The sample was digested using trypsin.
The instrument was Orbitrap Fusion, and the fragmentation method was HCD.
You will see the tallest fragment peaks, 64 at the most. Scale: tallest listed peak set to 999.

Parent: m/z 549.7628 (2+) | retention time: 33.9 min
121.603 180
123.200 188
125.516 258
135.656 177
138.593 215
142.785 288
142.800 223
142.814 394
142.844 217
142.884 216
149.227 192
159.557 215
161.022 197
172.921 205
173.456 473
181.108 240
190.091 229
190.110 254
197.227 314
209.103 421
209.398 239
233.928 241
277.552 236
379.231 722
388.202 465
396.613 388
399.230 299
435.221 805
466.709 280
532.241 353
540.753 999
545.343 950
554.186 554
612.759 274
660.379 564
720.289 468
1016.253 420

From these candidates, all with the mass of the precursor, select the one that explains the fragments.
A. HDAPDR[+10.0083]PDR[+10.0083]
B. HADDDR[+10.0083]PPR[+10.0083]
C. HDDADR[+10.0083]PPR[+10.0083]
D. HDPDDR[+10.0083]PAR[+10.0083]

B, sequence HADDDR[+10.0083]PPR[+10.0083]. Ion matches (b and y): 1 for A, 7 for B, 5 for C and 0 for D.

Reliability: 99%
Annotated peaks: 181.108 a2, 209.103 b2, 379.231 y3, 388.202 y6²⁺, 540.753 precursor-H2O²⁺, 545.343 y4, 554.186 b5, 660.379 y5, 720.289 b6